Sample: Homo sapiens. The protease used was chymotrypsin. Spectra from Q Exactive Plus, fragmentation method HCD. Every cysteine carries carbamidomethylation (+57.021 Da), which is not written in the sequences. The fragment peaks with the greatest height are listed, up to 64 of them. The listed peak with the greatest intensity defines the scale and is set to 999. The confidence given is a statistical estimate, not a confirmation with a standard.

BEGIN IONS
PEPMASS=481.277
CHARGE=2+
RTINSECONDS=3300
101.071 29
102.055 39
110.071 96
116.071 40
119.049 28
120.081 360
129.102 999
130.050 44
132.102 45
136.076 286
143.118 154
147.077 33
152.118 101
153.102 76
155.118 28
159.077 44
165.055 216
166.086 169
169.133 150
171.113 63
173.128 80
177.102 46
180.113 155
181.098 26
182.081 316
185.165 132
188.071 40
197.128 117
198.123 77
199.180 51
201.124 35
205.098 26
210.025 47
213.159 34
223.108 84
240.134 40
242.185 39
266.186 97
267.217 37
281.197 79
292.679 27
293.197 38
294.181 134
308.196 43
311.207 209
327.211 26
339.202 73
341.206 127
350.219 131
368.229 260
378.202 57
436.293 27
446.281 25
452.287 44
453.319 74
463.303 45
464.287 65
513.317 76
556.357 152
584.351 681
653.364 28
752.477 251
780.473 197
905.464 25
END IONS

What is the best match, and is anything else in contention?
RISVGAPVY
Posterior probability: 0.95

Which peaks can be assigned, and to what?
136.076: imm(Y), 182.081: y1, 292.679: b6^2, 341.206: b7^2, 378.202: y3, 513.317: b5, 556.357: a6, 584.351: b6, 752.477: a8, 780.473: b8

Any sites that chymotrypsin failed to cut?
Missed cleavages: none.